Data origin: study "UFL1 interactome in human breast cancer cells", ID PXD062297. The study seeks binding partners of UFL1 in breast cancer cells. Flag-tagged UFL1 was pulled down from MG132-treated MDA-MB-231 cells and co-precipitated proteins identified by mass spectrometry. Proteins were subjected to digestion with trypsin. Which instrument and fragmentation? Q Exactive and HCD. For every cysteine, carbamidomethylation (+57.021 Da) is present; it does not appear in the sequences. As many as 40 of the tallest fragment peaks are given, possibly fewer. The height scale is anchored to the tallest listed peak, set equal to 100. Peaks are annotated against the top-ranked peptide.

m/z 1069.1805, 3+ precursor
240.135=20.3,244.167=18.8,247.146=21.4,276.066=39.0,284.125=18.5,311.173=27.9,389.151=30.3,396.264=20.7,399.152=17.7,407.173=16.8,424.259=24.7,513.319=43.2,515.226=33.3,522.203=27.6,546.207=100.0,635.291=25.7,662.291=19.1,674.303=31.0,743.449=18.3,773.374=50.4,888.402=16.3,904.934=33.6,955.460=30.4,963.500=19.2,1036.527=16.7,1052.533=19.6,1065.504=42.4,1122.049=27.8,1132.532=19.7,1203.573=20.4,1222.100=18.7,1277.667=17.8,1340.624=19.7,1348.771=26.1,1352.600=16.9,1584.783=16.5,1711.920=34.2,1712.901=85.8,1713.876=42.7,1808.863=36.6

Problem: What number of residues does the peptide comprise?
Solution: Residue count: 28.

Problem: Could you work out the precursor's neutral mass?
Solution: 3204.520 Da = 3 × (m/z − 1.00728).

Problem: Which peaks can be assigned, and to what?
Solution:
546.207,y5
674.303,y6
773.374,y7
888.402,y8
1132.532,y10
1203.573,y11
1340.624,y12
1808.863,y16
904.934,y16²⁺
955.460,y17²⁺
1065.504,y19²⁺
1122.049,y20²⁺
1222.100,y22²⁺
247.146,b2
407.173,b3
522.203,b4
635.291,b5
662.291,y12-NH3²⁺
276.066,int CD
284.125,int PDA
389.151,int CDL
399.152,int PDAD

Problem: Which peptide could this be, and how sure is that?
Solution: FVCDLQSLLGYTPEELHAMLDVKPDADE
Confidence in the match: 0.99

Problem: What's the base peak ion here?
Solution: The peak at m/z 546.207 is the ion y5, which here means the last 5 residues (PDADE), charge 1+.

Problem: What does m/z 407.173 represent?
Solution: The signal at m/z 407.173 corresponds to b3, namely the first 3 residues (FVC), charge 1+.

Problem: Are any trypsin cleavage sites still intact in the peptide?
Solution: Zero.

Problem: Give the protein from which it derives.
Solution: Protein C-ets-1 (ETS1, P14921), residues 414 to 441.